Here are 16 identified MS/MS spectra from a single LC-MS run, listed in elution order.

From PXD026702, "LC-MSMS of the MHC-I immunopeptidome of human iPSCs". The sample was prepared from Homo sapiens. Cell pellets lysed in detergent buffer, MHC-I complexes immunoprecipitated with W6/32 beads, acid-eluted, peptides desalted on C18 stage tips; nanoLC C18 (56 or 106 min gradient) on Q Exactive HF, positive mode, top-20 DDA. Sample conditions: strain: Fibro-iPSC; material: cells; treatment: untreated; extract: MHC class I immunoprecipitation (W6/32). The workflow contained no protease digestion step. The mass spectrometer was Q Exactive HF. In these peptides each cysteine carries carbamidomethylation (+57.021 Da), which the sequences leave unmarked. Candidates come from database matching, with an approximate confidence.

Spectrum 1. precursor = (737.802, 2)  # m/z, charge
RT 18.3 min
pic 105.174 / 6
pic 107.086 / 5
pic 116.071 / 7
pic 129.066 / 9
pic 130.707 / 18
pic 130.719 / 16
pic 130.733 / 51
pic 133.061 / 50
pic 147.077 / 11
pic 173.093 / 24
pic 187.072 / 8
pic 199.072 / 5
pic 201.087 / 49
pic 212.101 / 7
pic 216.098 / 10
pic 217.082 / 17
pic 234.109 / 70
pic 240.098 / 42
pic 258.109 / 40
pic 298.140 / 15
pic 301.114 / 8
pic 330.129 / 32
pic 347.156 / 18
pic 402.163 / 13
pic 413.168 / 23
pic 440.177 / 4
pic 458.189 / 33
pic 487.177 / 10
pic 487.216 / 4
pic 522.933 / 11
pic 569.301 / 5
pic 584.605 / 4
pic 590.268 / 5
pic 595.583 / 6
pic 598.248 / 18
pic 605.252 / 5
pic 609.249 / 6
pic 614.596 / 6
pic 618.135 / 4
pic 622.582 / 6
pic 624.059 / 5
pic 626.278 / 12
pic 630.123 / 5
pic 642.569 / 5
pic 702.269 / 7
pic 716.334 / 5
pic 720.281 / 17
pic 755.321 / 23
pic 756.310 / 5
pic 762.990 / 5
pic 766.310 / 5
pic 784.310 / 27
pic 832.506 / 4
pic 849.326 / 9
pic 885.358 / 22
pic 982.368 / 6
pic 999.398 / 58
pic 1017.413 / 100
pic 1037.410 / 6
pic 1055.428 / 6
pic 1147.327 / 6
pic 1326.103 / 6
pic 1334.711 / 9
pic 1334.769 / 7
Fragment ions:
133.061  y1
234.109  y2
605.252  y6
720.281  y7
849.326  y8
1017.413  y10
201.087  b2
330.129  b3
458.189  b4
626.278  b6
755.321  b7
1055.428  b10
216.098  y2-H2O
217.082  y2-NH3
402.163  y4-H2O
702.269  y7-H2O
999.398  y10-H2O
440.177  b4-H2O
609.249  b6-NH3
1037.410  b10-H2O
173.093  a2
187.072  internal GE
240.098  internal EQ-H2O
258.109  internal EQ
298.140  internal PAE
301.114  internal DGQ
413.168  internal PAED
598.248  internal PAEDGQ
Shortlist:
#1 AEEQPAEDGQGETN (prob. 99%)

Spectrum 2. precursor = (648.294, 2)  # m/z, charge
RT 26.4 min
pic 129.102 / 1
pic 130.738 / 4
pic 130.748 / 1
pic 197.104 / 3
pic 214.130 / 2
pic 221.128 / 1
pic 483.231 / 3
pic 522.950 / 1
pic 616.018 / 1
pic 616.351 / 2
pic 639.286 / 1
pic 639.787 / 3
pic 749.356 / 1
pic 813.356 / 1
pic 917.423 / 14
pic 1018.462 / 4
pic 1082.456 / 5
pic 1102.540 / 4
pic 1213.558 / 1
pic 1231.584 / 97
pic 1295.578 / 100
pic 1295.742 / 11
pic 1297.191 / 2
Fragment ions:
813.356  y7
1082.456  y10
214.130  b2
483.231  b5
917.423  b8
749.356  y7-CH4SO
1018.462  y10-CH4SO
197.104  b2-NH3
639.286  p-H2O^2
639.787  p-NH3^2
1295.578  p
Shortlist:
#1 GRPGDRYDGM(ox)VG (prob. 90%)

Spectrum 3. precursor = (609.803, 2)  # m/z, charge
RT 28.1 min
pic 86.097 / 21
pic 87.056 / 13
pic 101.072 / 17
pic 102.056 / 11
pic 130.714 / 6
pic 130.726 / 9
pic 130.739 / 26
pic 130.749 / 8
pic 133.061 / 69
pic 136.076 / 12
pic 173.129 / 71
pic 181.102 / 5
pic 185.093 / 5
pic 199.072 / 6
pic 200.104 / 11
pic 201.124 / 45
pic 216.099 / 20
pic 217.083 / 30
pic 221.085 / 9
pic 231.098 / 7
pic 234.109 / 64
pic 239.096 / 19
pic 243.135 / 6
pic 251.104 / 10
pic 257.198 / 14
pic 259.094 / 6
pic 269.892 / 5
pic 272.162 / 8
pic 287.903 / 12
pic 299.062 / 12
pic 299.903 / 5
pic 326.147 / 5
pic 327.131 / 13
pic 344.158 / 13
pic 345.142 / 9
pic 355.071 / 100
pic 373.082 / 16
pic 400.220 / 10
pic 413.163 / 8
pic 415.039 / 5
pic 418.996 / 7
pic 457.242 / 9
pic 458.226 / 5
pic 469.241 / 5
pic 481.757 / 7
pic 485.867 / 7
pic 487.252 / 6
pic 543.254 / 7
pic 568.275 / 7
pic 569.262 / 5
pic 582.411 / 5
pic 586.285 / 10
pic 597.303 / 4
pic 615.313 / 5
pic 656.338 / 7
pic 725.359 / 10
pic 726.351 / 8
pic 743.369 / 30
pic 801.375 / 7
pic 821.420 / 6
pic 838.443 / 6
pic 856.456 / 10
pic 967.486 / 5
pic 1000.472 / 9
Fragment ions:
133.061  y1
234.109  y2
201.124  b2
272.162  b3
400.220  b4
487.252  b5
615.313  b6
743.369  b7
856.456  b8
216.099  y2-H2O
217.083  y2-NH3
345.142  y3-H2O
458.226  y4-H2O
586.285  y5-H2O
801.375  y7-H2O
1000.472  y9-H2O
469.241  b5-H2O
597.303  b6-H2O
725.359  b7-H2O
726.351  b7-NH3
838.443  b8-H2O
967.486  b9-H2O
173.129  a2
200.104  internal AQ
231.098  internal ET
243.135  internal LE
326.147  internal QSQ-H2O
344.158  internal QSQ
457.242  internal SQQL
86.097  immonium L/I
87.056  immonium N
101.072  immonium Q
102.056  immonium E
Shortlist:
#1 TVAQSQQLETN (prob. 99%)

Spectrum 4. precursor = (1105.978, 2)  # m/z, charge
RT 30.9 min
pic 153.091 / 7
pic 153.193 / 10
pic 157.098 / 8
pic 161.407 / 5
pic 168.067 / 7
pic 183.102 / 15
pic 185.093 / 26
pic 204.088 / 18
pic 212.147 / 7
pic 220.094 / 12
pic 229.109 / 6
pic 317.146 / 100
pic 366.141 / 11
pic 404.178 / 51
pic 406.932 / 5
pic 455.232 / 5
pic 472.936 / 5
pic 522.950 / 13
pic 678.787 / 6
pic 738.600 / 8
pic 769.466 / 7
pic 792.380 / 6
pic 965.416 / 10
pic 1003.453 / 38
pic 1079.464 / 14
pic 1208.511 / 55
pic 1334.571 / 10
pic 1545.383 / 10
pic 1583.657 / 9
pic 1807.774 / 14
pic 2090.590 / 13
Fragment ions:
220.094  y2
317.146  y3
404.178  y4
1003.453  y9
965.416  b9
1079.464  b10
1208.511  b11
1807.774  b16
157.098  internal SP-CO
185.093  internal SP
Shortlist:
#1 FSEEGTGKENEPQQM(ox)VSPSN (prob. 90%)

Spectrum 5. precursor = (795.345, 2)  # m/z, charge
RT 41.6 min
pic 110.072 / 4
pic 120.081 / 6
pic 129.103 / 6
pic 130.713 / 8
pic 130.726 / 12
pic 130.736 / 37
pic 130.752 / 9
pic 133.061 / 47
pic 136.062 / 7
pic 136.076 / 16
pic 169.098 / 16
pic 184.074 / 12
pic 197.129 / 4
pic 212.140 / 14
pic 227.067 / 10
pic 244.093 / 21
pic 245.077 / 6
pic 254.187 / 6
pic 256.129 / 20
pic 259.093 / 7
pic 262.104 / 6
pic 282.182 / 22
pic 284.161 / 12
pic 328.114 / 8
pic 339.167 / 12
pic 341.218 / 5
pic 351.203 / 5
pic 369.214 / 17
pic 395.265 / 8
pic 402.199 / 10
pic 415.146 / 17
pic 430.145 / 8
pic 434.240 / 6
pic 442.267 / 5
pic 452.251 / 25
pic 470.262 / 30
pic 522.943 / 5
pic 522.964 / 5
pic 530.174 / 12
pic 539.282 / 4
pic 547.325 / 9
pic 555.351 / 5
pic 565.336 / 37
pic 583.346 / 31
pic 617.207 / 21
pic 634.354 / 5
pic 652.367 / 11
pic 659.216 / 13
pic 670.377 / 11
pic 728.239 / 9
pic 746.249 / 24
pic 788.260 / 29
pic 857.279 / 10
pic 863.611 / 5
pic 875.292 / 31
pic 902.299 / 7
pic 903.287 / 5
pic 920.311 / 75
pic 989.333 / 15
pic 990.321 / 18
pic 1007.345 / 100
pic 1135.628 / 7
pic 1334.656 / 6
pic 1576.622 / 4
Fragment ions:
133.061  y1
262.104  y2
920.311  y8
1007.345  y9
470.262  b5
583.346  b6
670.377  b7
244.093  y2-H2O
245.077  y2-NH3
902.299  y8-H2O
903.287  y8-NH3
989.333  y9-H2O
990.321  y9-NH3
197.129  b2-H2O
284.161  b3-H2O
452.251  b5-H2O
565.336  b6-H2O
652.367  b7-H2O
442.267  a5
555.351  a6
169.098  internal PA
256.129  internal SPA
259.093  internal EE
282.182  internal PAI
328.114  internal PDD
369.214  internal SPAI
415.146  internal SPDD
530.174  internal PDDSD
659.216  internal PDDSDE
Shortlist:
#1 LTSPAISPDDSDEEN (prob. 90%)

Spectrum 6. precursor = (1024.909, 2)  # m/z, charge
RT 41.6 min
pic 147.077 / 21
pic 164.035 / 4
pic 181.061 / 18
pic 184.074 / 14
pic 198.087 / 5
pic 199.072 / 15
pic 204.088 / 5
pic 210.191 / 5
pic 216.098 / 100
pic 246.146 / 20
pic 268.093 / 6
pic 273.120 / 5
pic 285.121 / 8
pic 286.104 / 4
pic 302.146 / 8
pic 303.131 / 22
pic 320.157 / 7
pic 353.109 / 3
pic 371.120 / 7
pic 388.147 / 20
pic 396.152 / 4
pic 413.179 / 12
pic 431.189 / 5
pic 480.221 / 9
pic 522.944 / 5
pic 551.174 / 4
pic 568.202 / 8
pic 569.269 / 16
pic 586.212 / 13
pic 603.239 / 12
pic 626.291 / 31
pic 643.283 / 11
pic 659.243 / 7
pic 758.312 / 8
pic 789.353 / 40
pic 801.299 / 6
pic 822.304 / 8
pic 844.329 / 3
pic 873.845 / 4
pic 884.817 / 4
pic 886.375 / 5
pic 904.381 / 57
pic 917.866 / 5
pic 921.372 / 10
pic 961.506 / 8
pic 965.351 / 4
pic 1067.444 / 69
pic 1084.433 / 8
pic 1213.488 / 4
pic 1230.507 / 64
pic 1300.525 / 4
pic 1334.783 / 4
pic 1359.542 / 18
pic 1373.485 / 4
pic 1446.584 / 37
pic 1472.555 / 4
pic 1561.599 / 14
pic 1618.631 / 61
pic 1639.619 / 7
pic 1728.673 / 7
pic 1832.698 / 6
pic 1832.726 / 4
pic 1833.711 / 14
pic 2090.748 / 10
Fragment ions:
147.077  y1
246.146  y2
569.269  y5
626.291  y6
789.353  y7
904.381  y8
1067.444  y9
1230.507  y10
1359.542  y11
1446.584  y12
1561.599  y13
1618.631  y14
873.845  y15^2
1833.711  y16
216.098  b2
303.131  b3
431.189  b4
603.239  b6
886.375  y8-H2O
1213.488  y10-NH3
1728.673  y15-H2O
198.087  b2-H2O
199.072  b2-NH3
285.121  b3-H2O
286.104  b3-NH3
413.179  b4-H2O
586.212  b6-NH3
801.299  b8-H2O
965.351  b9-NH3
273.120  internal SQG
388.147  internal SQGD
Shortlist:
#1 SQSQGDSEYYDYGHGEVQ (prob. 99%)

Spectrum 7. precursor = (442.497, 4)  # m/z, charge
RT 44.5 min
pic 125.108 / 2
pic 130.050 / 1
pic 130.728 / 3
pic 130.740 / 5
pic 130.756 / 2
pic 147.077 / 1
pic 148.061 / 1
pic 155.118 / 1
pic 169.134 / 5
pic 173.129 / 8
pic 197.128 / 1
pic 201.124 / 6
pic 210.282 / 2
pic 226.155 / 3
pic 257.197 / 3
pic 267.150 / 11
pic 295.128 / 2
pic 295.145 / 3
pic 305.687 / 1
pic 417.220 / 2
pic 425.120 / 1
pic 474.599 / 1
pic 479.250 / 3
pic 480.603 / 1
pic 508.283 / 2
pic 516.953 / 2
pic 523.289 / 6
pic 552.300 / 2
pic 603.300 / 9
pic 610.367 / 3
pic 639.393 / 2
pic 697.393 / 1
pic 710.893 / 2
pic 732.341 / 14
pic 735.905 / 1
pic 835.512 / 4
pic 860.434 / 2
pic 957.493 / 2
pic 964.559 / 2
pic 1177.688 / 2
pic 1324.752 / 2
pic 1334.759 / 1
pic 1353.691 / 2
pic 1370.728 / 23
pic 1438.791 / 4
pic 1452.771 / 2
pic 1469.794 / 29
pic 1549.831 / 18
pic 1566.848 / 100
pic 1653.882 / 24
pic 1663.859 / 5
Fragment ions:
147.077  y1
417.220  y3
603.300  y4
732.341  y5
860.434  y6
957.493  y7
479.250  y7^2
1370.728  y11
1469.794  y12
1566.848  y13
1653.882  y14
201.124  b2
610.367  b6
305.687  b6^2
130.050  y1-NH3
1353.691  y11-NH3
1452.771  y12-NH3
1549.831  y13-NH3
173.129  a2
169.134  internal PV-CO
197.128  internal PV
226.155  internal PK
Shortlist:
#1 LSPVGRVTPKEWRNQ (prob. 99%)

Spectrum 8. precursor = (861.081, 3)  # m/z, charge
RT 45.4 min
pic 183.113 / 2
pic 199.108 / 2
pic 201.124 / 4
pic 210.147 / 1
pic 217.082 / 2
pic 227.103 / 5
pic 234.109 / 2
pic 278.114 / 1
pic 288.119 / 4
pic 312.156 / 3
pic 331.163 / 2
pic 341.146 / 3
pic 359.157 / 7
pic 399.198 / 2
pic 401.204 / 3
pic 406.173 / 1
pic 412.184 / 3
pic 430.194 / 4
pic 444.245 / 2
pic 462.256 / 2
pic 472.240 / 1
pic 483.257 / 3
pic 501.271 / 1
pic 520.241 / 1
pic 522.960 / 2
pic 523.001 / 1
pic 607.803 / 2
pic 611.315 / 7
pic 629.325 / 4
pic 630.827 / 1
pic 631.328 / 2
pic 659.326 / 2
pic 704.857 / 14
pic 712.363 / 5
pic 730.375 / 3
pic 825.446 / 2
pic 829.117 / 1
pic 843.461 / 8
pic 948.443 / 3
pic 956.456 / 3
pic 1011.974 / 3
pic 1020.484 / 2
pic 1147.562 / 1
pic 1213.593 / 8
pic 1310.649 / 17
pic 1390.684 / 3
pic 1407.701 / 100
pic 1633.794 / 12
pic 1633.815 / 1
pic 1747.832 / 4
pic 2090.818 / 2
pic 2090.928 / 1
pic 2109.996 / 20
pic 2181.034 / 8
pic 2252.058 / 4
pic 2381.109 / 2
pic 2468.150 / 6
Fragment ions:
1213.593  y10
1310.649  y11
1407.701  y12
1633.794  y14
1747.832  y15
2109.996  y18
2181.034  y19
2252.058  y20
2381.109  y21
2468.150  y22
201.124  b2
401.204  b4
472.240  b5
948.443  b9
1390.684  y12-NH3
183.113  b2-H2O
312.156  b3-H2O
444.245  a5
199.108  internal PE-CO
217.082  internal SE
227.103  internal PE
278.114  internal YN
288.119  internal SEA
341.146  internal NPE
359.157  internal SEAA
406.173  internal QYN
Shortlist:
#1 ISEAAAQYNPEPPPPRTHYSNIE (prob. 90%)

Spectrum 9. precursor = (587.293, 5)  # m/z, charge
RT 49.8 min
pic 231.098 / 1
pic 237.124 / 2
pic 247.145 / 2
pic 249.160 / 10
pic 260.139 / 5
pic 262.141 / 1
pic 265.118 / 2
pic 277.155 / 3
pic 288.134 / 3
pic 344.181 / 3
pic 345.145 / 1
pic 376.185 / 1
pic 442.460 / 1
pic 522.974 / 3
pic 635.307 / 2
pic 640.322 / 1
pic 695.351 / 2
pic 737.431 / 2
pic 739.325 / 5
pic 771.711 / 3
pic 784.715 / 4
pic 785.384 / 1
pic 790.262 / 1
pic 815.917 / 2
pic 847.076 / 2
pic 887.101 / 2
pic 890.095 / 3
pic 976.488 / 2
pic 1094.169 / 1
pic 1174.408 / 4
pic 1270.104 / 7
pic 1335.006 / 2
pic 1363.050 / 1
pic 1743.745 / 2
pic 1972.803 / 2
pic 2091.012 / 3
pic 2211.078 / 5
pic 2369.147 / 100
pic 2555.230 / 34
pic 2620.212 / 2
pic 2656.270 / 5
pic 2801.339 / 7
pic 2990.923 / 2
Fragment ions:
262.141  y2
376.185  y3
739.325  y6
2211.078  y18
2369.147  y20
2555.230  y21
2656.270  y22
277.155  b2
2801.339  y23-H2O
249.160  a2
231.098  internal TE
237.124  internal YT-CO
260.139  internal TW-CO
265.118  internal YT
288.134  internal TW
Shortlist:
#1 IYTWGTEEFERSKRKNPAAYENDK (prob. 90%)

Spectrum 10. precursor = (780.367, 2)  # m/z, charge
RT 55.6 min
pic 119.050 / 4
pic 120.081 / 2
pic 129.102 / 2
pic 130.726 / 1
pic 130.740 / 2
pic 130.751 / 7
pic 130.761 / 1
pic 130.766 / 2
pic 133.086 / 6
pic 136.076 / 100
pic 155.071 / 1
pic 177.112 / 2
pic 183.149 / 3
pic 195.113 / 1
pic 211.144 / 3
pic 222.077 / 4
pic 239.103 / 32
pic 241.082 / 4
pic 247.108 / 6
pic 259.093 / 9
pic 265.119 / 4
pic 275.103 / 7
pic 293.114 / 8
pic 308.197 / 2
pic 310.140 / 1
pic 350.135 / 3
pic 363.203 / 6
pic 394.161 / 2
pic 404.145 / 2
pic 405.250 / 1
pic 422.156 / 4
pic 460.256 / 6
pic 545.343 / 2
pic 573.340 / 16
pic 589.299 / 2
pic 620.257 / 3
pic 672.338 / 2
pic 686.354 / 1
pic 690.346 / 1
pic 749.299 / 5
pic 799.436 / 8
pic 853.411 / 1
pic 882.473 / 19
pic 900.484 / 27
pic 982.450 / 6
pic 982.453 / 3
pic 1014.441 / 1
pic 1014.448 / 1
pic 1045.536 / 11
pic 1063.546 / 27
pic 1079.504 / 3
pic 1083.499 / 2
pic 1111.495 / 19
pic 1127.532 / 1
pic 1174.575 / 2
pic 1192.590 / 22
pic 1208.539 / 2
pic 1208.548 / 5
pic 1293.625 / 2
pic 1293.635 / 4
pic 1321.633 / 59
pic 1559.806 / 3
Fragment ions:
239.103  y2
211.144  b2
308.197  b3
405.250  b4
573.340  b6
799.436  b8
900.484  b9
1063.546  b10
1192.590  b11
1321.633  b12
350.135  y3-H2O
882.473  b9-H2O
1045.536  b10-H2O
1174.575  b11-H2O
183.149  a2
545.343  a6
1293.635  a12
195.113  internal PP
241.082  internal EE-H2O
247.108  internal TY-H2O
259.093  internal EE
265.119  internal TY
275.103  internal YE-H2O
293.114  internal YE
363.203  internal PPPA
394.161  internal ETY
404.145  internal YEE-H2O
422.156  internal YEE
460.256  internal PPPPA
589.299  internal PPPAPE
620.257  internal PETYE
749.299  internal PETYEE
136.076  immonium Y
Shortlist:
#1 LPPPPAPETYEEYG (prob. 95%)

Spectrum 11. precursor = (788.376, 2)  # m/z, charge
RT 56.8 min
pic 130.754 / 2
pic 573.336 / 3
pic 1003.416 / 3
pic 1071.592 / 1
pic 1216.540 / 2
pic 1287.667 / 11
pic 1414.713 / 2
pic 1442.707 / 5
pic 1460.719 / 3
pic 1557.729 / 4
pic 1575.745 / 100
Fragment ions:
573.336  y5
1071.592  y9
1287.667  y11
1003.416  b8
1216.540  b10
1442.707  b12
1414.713  a12
1575.745  p
Shortlist:
#1 (ac)-MDSEVQRDGRILD (prob. 90%)

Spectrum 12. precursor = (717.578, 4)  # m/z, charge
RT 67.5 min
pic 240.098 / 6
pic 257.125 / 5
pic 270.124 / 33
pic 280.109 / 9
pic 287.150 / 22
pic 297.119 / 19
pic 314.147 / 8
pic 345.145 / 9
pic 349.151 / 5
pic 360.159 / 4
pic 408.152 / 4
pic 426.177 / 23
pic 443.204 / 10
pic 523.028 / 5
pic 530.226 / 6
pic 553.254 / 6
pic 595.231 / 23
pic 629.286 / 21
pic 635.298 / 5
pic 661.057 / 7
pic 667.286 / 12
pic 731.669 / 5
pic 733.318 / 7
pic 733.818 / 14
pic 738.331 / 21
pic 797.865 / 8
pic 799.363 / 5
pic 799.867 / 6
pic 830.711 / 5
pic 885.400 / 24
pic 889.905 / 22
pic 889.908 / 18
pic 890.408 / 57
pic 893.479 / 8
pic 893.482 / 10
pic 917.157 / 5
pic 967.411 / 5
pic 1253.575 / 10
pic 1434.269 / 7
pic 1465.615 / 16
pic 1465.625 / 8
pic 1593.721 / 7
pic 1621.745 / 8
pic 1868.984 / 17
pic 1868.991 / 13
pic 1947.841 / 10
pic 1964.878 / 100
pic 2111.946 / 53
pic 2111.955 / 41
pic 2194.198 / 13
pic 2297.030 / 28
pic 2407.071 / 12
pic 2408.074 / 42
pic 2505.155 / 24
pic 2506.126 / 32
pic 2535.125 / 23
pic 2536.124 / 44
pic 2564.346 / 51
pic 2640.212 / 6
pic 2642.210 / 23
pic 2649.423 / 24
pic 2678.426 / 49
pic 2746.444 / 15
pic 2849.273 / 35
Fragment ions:
345.145  y2
530.226  y4
667.286  y5
967.411  y7
1465.625  y11
733.318  y11^2
1593.721  y12
889.905  y14^2
1964.878  y15
2111.955  y16
2297.030  y18
443.204  b3
1947.841  y15-NH3
2407.071  y19-H2O
2408.074  y19-NH3
2535.125  y20-H2O
2536.124  y20-NH3
426.177  b3-NH3
553.254  b4-H2O
738.331  b6-H2O
885.400  b7-H2O
2505.155  b20-H2O
2506.126  b20-NH3
1253.575  b20-NH3^2
287.150  a2
257.125  internal QQ
314.147  internal QQG
349.151  internal QGY
Shortlist:
#1 QWQQGQFWGQKPWSQHYHQGYY (prob. 95%)

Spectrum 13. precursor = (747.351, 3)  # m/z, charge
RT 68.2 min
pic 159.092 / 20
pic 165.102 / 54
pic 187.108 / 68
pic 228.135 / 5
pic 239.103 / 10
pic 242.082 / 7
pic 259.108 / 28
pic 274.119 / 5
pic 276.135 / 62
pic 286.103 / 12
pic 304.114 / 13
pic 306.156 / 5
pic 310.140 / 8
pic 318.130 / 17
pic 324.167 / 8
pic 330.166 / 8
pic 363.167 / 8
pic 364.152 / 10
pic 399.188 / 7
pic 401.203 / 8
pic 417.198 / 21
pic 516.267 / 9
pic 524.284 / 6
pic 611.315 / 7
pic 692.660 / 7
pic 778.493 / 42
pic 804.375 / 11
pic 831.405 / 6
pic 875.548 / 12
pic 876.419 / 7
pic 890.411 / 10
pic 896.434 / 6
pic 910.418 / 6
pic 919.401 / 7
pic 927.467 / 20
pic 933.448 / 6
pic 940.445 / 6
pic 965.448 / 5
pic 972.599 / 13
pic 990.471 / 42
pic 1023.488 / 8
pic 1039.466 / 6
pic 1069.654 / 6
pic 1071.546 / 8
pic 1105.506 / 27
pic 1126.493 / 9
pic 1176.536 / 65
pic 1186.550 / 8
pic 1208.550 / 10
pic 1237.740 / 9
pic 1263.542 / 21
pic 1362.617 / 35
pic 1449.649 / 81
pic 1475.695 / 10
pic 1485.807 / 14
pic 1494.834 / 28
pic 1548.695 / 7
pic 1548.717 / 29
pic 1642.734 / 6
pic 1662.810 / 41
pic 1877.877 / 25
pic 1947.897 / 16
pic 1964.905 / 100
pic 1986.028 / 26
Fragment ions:
187.108  y2
324.167  y3
524.284  y5
611.315  y6
306.156  y6^2
933.448  y9
990.471  y10
1105.506  y11
1176.536  y12
1362.617  y13
1449.649  y14
1548.717  y15
831.405  y16^2
1877.877  y18
1964.905  y19
276.135  b2
363.167  b3
1947.897  y19-NH3
259.108  b2-NH3
274.119  internal SW
286.103  internal SSE-H2O
304.114  internal SSE
330.166  internal SEL
417.198  internal SSEL
159.092  immonium W
Shortlist:
#1 FQSSELVSWADGGQHSSIHPA (prob. 99%)

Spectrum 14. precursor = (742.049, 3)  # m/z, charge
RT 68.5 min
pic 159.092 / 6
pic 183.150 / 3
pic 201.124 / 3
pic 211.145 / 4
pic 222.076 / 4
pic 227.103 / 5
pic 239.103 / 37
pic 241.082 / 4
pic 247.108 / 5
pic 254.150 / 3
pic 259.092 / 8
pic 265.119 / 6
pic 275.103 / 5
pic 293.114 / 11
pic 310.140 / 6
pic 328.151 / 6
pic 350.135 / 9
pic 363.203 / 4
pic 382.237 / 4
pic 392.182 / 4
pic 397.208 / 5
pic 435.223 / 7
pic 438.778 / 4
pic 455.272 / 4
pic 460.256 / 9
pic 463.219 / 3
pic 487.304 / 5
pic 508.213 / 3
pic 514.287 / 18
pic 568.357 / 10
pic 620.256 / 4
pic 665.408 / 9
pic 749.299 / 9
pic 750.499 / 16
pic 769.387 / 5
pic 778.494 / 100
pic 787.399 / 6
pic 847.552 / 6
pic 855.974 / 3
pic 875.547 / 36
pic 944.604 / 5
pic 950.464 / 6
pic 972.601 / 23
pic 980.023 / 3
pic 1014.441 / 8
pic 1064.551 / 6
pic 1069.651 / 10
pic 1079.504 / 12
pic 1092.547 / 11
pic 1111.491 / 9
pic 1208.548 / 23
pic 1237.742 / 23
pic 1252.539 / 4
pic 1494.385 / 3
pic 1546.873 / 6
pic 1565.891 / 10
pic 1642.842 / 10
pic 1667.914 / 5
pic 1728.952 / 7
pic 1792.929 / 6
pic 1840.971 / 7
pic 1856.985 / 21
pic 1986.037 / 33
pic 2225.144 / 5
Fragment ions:
239.103  y2
1252.539  y11
455.272  b4
568.357  b5
665.408  b6
778.494  b7
875.547  b8
972.601  b9
1069.651  b10
1237.742  b12
1856.985  b17
1986.037  b18
350.135  y3-H2O
1546.873  b15-H2O
750.499  a7
847.552  a8
944.604  a9
183.150  internal IP-CO
211.145  internal IP
227.103  internal PE
241.082  internal EE-H2O
247.108  internal TY-H2O
259.092  internal EE
265.119  internal TY
275.103  internal YE-H2O
293.114  internal YE
310.140  internal PET-H2O
328.151  internal PET
363.203  internal PPPA
460.256  internal PPPPA
620.256  internal PETYE
749.299  internal PETYEE
Shortlist:
#1 GIQRIPLPPPPAPETYEEYG (prob. 99%)

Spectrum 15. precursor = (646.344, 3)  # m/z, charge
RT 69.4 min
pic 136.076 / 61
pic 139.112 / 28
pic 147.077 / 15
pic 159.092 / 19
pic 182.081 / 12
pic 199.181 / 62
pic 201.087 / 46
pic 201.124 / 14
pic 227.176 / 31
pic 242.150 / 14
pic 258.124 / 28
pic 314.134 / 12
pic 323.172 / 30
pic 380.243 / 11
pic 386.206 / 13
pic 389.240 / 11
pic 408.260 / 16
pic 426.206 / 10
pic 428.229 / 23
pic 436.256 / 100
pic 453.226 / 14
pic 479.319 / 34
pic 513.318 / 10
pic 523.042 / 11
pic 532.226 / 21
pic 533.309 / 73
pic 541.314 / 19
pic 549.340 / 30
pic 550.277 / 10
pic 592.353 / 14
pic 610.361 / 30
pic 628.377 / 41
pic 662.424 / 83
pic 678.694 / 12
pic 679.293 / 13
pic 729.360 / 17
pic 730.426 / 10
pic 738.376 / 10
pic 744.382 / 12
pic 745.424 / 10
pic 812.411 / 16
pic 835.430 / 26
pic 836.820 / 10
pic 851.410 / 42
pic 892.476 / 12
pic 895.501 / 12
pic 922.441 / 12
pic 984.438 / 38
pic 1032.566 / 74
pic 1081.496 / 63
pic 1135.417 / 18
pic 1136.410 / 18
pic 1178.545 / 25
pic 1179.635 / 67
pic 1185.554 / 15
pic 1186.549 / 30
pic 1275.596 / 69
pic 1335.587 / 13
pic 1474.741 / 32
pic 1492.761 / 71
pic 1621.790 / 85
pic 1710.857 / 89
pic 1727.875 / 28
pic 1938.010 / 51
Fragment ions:
532.226  y5
679.293  y6
984.438  y9
1081.496  y10
1178.545  y11
1275.596  y12
1710.857  y16
227.176  b2
549.340  b5
662.424  b6
201.087  y2-H2O
199.181  a2
314.134  internal PSE
323.172  internal PPQ
436.256  internal LPPQ
453.226  internal PAHF
533.309  internal PPQLP
550.277  internal PPAHF
Shortlist:
#1 LLPPQLPPPPAHFPSEEA (prob. 90%)

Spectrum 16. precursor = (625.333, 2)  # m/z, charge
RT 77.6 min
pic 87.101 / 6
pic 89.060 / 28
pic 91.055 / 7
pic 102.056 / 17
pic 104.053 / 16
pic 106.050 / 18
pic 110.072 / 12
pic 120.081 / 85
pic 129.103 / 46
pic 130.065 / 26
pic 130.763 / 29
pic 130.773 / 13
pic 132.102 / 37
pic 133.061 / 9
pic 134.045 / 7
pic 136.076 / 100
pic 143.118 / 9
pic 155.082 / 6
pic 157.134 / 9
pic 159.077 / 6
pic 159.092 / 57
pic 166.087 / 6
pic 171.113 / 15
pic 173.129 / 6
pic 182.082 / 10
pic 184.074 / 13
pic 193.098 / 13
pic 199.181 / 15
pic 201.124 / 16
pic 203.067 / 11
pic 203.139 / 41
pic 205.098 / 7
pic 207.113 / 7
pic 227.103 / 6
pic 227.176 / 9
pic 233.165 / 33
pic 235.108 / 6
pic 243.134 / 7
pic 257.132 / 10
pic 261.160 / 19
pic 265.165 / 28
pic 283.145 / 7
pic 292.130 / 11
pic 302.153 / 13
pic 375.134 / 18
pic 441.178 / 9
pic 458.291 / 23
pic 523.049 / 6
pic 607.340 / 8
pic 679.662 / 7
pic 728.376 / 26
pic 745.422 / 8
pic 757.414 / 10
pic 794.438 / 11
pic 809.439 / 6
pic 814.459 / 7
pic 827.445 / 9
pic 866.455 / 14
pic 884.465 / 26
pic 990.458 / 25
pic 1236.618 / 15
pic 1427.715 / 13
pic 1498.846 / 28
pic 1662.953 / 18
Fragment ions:
132.102  y1
203.139  y2
171.113  b2
302.153  b3
728.376  b9
827.445  b10
884.465  b11
809.439  b10-H2O
866.455  b11-H2O
143.118  a2
292.130  internal GYA
104.053  immonium M
136.076  immonium Y
Shortlist:
#1 VAMLGAGAGVGYAL (prob. 99%)